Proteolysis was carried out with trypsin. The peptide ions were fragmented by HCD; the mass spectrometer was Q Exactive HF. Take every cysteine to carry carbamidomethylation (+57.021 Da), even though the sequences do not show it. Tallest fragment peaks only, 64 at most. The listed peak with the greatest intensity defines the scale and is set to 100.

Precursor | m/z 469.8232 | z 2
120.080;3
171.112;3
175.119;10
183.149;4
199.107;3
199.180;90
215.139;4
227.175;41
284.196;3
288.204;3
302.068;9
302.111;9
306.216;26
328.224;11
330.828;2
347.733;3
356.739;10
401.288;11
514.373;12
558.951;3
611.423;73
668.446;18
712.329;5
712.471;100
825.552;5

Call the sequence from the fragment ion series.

Precursor: m/z 469.8232; charge: 2+; neutral mass: 937.632 Da.

y series from the C-terminal end, starting value H2O + H+ (19.018):
y1 175.119: +156.101 = R
y2 288.204: +113.085 = L/I
y3 401.288: +113.084 = L/I
y4 514.373: +113.085 = L/I
y5 611.423: +97.050 = P
y6 712.471: +101.048 = T
y7 825.552: +113.081 = L/I
From the last y ion up to MH+: 113.09 = L/I

b ions: N-terminus first, starting mass one proton (1.007):
b2 227.175: +226.168 = a gap consistent with L/I + L/I
b3 328.224: +101.049 = T

The matched peptide is IITPILLR, calculated mass 937.632 Da. The masses do not tell L from I, so that choice is not read from the ladders.

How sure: 0.99
Ions assigned: 171.112: TP-CO internal | 175.119: y1 | 199.107: TP internal | 199.180: a2 | 215.139: IT internal | 227.175: b2 | 288.204: y2 | 306.216: y5^2 | 328.224: b3 | 347.733: y6-H2O^2 | 356.739: y6^2 | 401.288: y3 | 514.373: y4 | 611.423: y5 | 712.471: y6 | 825.552: y7